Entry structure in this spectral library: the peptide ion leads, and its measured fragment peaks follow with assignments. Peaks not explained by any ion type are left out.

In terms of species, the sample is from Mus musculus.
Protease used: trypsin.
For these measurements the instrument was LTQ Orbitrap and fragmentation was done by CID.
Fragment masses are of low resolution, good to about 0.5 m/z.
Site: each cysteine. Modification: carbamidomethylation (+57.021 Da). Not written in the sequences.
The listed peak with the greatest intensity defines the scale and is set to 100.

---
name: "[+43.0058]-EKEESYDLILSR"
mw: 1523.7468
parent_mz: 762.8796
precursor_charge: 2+
peaks:
  676.82: 100  # y11^2
  601.42: 65  # y5
  1095.41: 62  # y9
  1224.46: 59  # y10
  966.39: 50  # y8
  716.33: 47  # y6
  375.29: 47  # y3
  967.37: 34  # y8+i
  1096.50: 34  # y9+i
  879.38: 30  # y7
  488.28: 30  # y4
  618.18: 25  # a5
  1225.55: 23  # y10+i
  907.37: 21  # b7-17
  1206.53: 13  # y10-18
  880.38: 13  # y7+i
  412.26: 12  # b3-18
  262.20: 9  # y2
  924.41: 9  # b7
Confidence in the match: 0.85